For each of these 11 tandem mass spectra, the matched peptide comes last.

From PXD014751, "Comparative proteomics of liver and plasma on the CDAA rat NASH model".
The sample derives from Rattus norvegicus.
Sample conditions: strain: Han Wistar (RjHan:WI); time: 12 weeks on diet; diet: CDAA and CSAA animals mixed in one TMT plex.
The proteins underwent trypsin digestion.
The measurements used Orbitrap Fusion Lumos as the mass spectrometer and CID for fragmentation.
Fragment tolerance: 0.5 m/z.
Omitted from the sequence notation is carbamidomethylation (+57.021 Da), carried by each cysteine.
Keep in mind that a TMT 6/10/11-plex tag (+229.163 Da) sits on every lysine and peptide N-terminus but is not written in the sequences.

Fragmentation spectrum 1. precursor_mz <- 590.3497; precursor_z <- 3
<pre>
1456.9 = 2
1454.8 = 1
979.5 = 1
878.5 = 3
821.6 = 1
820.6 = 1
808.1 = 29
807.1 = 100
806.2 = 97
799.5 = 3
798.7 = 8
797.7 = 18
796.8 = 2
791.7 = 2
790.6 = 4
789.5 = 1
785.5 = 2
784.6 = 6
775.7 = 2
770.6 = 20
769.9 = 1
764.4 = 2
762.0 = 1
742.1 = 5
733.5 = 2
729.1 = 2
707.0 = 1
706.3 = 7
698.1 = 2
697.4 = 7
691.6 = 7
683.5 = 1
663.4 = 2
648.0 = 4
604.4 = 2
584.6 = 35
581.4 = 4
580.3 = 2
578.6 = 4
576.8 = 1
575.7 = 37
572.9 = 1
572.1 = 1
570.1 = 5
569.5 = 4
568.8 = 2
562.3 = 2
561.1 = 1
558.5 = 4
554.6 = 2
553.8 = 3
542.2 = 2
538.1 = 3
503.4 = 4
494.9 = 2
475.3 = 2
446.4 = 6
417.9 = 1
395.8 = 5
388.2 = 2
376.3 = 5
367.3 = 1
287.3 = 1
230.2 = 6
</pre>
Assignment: GTSSTTNTGKK
Estimated confidence: firm, 99%
Also possible: none
Share of listed intensity explained: 19% | Protein's organism: Rattus norvegicus | Measured neutral mass: 1768.027 Da | Order not fixed by the main ion series: G9-K10
Marked peaks: y1 (376.3); y3 (790.6); y3++ (395.8); y4++ (446.4); y5++ (503.4); y6++ (553.8); y7++ (604.4); y8++ (648.0); y9++ (691.6); y10++ (742.1); b5 (663.4); b6 (764.4); b7 (878.5); b10++ (697.4); parent-H2O+++ (584.6); y3 iso1 (791.7)

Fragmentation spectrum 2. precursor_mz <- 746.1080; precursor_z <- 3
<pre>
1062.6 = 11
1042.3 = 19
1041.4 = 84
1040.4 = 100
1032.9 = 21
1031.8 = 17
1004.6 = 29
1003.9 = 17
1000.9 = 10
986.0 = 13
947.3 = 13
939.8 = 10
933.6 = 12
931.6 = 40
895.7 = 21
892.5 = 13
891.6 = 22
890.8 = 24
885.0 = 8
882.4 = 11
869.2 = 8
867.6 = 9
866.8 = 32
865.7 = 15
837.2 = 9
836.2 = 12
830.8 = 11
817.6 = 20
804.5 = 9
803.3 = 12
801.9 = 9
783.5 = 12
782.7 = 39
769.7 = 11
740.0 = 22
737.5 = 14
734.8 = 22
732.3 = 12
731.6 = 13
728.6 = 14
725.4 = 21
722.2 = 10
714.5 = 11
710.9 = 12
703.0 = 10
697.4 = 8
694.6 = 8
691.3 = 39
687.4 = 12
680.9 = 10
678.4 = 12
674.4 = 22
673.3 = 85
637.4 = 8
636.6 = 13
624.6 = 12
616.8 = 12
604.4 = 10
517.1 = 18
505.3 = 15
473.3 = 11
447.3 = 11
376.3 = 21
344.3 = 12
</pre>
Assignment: NLTDAFLAEVEKAK
Estimated confidence: firm, 99%
Also possible: none
Share of listed intensity explained: 22% | Measured neutral mass: 2235.302 Da | Order not fixed by the main ion series: T3-D4, A5-L7, A8-V10, E11-K12
Marked peaks: y1 (376.3); y2 (447.3); y4 (933.6); y10++ (782.7); y12++ (890.8); y13++ (947.3); b1 (344.3); b7 (1004.6); b12++ (895.7); b4 or y8++ (673.3)

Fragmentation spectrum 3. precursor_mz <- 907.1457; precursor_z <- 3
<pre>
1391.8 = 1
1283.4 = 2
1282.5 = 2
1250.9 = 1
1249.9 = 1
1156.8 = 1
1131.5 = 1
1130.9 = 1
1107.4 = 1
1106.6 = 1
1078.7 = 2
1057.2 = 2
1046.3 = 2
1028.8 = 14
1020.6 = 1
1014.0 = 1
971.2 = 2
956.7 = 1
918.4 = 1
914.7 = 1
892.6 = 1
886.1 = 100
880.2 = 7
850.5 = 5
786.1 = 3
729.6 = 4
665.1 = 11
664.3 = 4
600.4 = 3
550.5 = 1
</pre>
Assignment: GVGAVKENDEIEAGIDGVVSM(ox)R
Estimated confidence: firm, 99%
Also possible: none
Share of listed intensity explained: 79% | Protein's organism: Rattus norvegicus | Measured neutral mass: 2718.415 Da | Order not fixed by the main ion series: G1-D9, G14-I15, G17-R22
Marked peaks: y6 (664.3); b9++ (665.1); b10++ (729.6); b11++ (786.1); b12++ (850.5); b13++ (886.1); b15++ (971.2); b16++ (1028.8)

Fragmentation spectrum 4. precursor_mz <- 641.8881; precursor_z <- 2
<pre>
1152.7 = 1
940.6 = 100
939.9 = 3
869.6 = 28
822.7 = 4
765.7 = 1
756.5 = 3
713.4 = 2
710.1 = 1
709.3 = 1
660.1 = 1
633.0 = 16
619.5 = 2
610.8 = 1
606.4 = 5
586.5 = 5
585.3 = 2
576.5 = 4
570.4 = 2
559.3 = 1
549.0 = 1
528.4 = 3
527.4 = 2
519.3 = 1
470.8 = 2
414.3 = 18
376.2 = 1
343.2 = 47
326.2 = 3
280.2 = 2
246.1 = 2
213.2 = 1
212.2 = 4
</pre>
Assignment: ILNWIAPNL
Estimated confidence: firm, 99%
Also possible: none
Share of listed intensity explained: 81% | Protein's organism: Rattus norvegicus | Measured neutral mass: 1281.762 Da | Order not fixed by the main ion series: I1-N3, N8-L9
Marked peaks: y2 (246.1); y3 (343.2); y4 (414.3); b3 (570.4); b4 (756.5); b5 (869.6); y3-NH3 (326.2); y8 or b6 (940.6); parent-H2O++ (633.0)

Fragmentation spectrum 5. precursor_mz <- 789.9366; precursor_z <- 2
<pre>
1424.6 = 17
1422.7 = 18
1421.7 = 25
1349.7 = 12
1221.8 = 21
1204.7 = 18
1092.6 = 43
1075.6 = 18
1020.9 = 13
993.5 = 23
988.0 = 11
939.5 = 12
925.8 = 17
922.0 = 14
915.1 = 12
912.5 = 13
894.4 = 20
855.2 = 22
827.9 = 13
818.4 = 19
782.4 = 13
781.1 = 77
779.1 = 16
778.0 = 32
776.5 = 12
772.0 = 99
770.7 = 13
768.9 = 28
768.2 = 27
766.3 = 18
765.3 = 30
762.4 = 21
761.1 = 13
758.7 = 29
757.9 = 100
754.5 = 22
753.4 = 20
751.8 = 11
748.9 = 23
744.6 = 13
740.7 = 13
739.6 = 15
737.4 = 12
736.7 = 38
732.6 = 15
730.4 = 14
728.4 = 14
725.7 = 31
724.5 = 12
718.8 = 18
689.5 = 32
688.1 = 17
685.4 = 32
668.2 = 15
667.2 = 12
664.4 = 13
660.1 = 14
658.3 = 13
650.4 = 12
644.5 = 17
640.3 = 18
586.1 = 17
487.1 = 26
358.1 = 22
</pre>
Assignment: QEVVLNYESLR
Estimated confidence: firm, 99%
Also possible: none
Share of listed intensity explained: 24% | Protein's organism: Rattus norvegicus | Measured neutral mass: 1577.859 Da | Order not fixed by the main ion series: L5-N6, S9-R11
Marked peaks: y5 (667.2); y7 (894.4); y8 (993.5); y9 (1092.6); y10 (1221.8); b1 (358.1); b2 (487.1); b4 (685.4); b6 (912.5); b7 (1075.6); b8 (1204.7); b4-NH3 (668.2); parent-H2O++ (781.1)

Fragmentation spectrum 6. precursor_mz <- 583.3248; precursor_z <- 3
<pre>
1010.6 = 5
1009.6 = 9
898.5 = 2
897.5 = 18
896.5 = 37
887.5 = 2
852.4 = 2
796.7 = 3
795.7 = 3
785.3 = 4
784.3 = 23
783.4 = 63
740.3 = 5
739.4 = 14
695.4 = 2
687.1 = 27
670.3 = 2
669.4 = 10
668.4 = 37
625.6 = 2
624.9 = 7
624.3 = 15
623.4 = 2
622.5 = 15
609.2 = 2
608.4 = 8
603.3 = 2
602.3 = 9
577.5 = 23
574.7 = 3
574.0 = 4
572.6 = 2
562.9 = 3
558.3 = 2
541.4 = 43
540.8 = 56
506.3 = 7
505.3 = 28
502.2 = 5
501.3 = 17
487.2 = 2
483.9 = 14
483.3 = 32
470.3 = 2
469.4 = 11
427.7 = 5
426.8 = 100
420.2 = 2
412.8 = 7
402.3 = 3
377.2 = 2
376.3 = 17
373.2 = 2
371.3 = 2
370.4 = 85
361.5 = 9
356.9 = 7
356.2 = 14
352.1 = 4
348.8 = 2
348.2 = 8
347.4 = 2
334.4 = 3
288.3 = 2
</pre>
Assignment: AAETHLIDYEK
Estimated confidence: firm, 99%
Also possible: none
Share of listed intensity explained: 75% | Protein's organism: Rattus norvegicus | Measured neutral mass: 1746.953 Da | Order not fixed by the main ion series: A1-E3
Marked peaks: y1 (376.3); y2 (505.3); y3 (668.4); y4 (783.4); y5 (896.5); y6 (1009.6); y7++ (574.0); y8++ (624.3); b3 (501.3); b4 (602.3); b5 (739.4); b5++ (370.4); b6 (852.4); b6++ (426.8); b8++ (540.8); b9++ (622.5); b10++ (687.1); y2-H2O (487.2); b5-H2O++ (361.5); parent-H2O+++ (577.5); y1 iso1 (377.2); b3 iso1 (502.2); y2 iso1 (506.3); b4 iso1 (603.3); y3 iso1 (669.4); b5 iso1 (740.3); y4 iso1 (784.3); y5 iso1 (897.5); y6 iso1 (1010.6)

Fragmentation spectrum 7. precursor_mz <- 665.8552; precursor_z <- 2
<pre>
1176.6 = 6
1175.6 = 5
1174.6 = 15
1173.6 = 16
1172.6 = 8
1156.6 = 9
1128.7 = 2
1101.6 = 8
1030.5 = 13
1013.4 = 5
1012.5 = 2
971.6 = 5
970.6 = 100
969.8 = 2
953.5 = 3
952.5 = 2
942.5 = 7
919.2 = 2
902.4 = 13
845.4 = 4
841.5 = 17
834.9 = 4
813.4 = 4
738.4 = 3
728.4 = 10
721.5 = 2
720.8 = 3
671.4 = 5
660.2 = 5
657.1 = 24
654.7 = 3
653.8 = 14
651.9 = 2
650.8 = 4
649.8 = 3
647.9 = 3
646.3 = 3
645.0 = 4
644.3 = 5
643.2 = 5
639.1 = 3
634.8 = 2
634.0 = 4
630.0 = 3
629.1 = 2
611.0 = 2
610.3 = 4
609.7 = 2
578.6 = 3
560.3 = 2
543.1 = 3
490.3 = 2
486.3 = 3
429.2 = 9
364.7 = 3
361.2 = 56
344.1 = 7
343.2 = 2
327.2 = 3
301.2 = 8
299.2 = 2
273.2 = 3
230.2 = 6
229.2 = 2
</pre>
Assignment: AQGGQGLEWR
Estimated confidence: firm, 99%
Also possible: none
Share of listed intensity explained: 65% | Protein's organism: Rattus norvegicus | Measured neutral mass: 1329.696 Da | Order not fixed by the main ion series: G4-Q5
Marked peaks: y2 (361.2); y3 (490.3); y7 (845.4); y8 (902.4); y9 (1030.5); b1 (301.2); b2 (429.2); b3 (486.3); b5 (671.4); b6 (728.4); b7 (841.5); b8 (970.6); b9 (1156.6); y2-H2O (343.2); y2-NH3 (344.1); y5-NH3 (643.2); y9-NH3 (1013.4); b8-H2O (952.5); b8-NH3 (953.5); a1 (273.2); a8 (942.5); parent-H2O++ (657.1); b8 iso1 (971.6)

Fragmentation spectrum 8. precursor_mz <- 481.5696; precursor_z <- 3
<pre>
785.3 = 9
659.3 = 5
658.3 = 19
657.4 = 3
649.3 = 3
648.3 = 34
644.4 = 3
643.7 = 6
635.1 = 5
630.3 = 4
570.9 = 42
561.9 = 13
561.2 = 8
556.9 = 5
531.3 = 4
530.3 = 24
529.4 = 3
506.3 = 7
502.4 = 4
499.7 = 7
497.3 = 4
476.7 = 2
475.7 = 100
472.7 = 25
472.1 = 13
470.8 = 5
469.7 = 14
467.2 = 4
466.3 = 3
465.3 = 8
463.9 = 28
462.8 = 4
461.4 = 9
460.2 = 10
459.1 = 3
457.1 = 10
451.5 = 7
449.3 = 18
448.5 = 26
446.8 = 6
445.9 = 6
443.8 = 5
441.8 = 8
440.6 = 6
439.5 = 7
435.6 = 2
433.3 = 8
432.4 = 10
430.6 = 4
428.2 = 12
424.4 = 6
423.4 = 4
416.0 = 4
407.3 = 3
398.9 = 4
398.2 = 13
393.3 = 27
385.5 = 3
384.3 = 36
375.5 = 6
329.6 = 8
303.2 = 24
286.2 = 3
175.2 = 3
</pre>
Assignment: YHQHSEEQR
Estimated confidence: firm, 99%
Also possible: none
Share of listed intensity explained: 54% | Measured neutral mass: 1441.687 Da | Order not fixed by the main ion series: Y1-H2
Marked peaks: y1 (175.2); y2 (303.2); y4 (561.2); y5 (648.3); y6 (785.3); y7++ (457.1); b2 (530.3); b3 (658.3); b4++ (398.2); b5++ (441.8); b6++ (506.3); b7++ (570.9); y6-H2O++ (384.3); b7-H2O++ (561.9); y6++ or b1 (393.3); parent-H2O+++ (475.7); b2 iso1 (531.3); y5 iso1 (649.3); b3 iso1 (659.3)

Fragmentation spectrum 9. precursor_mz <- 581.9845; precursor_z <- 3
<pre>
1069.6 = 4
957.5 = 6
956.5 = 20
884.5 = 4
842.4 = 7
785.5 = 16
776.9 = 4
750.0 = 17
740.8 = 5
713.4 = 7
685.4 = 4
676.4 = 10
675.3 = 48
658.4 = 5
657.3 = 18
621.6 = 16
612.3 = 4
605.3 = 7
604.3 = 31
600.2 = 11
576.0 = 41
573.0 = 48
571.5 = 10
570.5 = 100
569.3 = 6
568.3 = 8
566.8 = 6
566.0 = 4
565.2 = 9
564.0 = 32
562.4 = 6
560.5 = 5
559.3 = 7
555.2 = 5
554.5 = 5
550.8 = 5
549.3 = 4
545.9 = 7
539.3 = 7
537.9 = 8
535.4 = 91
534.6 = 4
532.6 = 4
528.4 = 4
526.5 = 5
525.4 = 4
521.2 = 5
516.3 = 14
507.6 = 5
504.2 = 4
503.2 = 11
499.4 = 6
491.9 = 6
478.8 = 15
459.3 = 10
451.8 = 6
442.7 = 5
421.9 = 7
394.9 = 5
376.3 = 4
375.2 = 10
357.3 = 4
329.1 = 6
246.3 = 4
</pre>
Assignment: QLELENLATQEAR
Estimated confidence: firm, 99%
Also possible: none
Share of listed intensity explained: 76% | Protein's organism: Rattus norvegicus | Measured neutral mass: 1742.932 Da | Order not fixed by the main ion series: Q1-E3
Marked peaks: y2 (246.3); y3 (375.2); y4 (503.2); y5 (604.3); y6 (675.3); y7++ (394.9); y8++ (451.8); y9++ (516.3); y10++ (573.0); b3 (600.2); b4 (713.4); b5 (842.4); b6 (956.5); b6++ (478.8); b7 (1069.6); b7++ (535.4); b8++ (570.5); b9++ (621.6); b11++ (750.0); b12++ (785.5); y6-H2O (657.3); y8-H2O (884.5); y10-H2O++ (564.0); parent-H2O+++ (576.0); y4 iso1 (504.2); y5 iso1 (605.3); y6-H2O iso1 (658.4); y6 iso1 (676.4); b6 iso1 (957.5)

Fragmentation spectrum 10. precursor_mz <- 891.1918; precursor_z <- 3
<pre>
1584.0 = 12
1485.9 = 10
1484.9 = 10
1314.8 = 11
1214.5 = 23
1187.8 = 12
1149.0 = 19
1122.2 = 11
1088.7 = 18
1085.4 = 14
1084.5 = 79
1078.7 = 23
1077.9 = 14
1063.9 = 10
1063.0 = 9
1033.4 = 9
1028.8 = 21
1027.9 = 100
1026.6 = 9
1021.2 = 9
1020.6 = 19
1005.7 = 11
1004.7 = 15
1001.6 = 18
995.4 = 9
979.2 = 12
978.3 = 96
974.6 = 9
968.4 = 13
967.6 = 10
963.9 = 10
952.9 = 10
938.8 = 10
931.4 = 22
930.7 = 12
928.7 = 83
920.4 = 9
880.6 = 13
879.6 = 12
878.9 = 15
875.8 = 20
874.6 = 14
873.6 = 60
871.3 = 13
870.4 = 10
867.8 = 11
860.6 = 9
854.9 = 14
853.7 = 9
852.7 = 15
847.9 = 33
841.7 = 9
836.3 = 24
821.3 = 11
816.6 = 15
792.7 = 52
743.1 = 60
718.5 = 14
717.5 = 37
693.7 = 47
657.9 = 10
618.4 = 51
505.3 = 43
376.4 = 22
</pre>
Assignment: LSTIQNSDIIAVVSQGVVIEK
Estimated confidence: firm, 99%
Also possible: none
Share of listed intensity explained: 64% | Measured neutral mass: 2670.554 Da | Order not fixed by the main ion series: L1-I10
Marked peaks: y1 (376.4); y2 (505.3); y3 (618.4); y4 (717.5); y5 (816.6); y6 (873.6); y7 (1001.6); y8 (1088.7); y9 (1187.8); b10 (1314.8); b10++ (657.9); b11++ (693.7); b12 (1484.9); b12++ (743.1); b14++ (836.3); b16++ (928.7); b17++ (978.3); b18++ (1027.9); b19++ (1084.5); b20++ (1149.0); y13++ or b13++ (792.7); b13 or y13 (1584.0); y4 iso1 (718.5); y6 iso1 (874.6); b12 iso1 (1485.9)

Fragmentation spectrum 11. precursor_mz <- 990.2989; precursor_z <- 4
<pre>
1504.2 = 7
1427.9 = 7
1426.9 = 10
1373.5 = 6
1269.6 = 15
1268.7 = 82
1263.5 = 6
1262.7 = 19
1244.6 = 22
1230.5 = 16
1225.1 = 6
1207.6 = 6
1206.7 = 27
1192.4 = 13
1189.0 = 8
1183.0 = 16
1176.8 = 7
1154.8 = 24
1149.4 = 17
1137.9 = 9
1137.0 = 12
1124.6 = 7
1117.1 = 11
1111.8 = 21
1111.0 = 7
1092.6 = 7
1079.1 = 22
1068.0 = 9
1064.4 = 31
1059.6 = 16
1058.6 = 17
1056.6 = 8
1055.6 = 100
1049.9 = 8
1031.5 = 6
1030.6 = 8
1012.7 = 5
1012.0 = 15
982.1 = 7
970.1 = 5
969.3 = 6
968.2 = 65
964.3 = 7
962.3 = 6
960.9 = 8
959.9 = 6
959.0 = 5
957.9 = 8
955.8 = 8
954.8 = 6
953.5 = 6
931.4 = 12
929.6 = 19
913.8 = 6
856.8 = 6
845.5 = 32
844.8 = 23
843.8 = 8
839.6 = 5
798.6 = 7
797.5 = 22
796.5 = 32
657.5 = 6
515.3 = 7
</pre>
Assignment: LATLGGSQALGLDREIGNFEVGKDFDALLINPR
Estimated confidence: good, 90%
Also possible: none
Share of listed intensity explained: 19% | Protein's organism: Rattus norvegicus | Measured neutral mass: 3957.166 Da | Order not fixed by the main ion series: L1-T3, L4-D13, E15-I16, G17-N18, F19-E20, V21-D24, F25-D26, A27-R33
Marked peaks: y7 (796.5); y9 (1058.6); y15++ (982.1); y17++ (1068.0); y19++ (1189.0); y20+++ (844.8); b3 (515.3); b13 (1426.9); b20++ (1137.0); a5 (657.5); a8 or b23+++ (929.6); y7 iso1 (797.5); b13 iso1 (1427.9)